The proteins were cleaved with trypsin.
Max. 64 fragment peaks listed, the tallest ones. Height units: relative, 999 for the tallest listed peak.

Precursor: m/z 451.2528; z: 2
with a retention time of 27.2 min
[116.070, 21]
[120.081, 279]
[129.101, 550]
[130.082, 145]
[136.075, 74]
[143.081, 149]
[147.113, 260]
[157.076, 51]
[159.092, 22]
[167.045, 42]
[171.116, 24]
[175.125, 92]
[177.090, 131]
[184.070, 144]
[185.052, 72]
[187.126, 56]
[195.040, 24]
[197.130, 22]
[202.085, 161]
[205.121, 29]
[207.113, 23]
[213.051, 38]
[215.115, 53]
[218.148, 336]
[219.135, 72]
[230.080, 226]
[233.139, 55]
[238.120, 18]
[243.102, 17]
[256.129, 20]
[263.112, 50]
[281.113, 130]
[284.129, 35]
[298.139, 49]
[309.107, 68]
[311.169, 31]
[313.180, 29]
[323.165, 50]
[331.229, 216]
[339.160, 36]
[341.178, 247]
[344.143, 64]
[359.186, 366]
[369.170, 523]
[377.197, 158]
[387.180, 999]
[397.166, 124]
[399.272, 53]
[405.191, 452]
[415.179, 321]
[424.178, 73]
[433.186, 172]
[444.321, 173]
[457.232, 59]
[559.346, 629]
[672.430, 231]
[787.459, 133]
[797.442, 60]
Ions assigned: 147.113 [y1 +K], 218.148 [y2 +A], 331.229 [y3 +L], 444.321 [y4 +L], 559.346 [y5 +D], 672.430 [y6 +I], 787.459 [y7 +D], 230.080 [b2 +ND], 129.101 [y1-H2O], 213.051 [b2-NH3], 202.085 [a2], 344.143 [internal DID], 457.232 [internal DIDL]
Match: NDIDLLAK
Confidence in the match: 99%
PTMs: none
Chemical formula: C39H68N10O14
Precursor mass error: -0.7 ppm
Share of listed intensity explained: 35%
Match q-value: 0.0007
Stretches of unproven order: none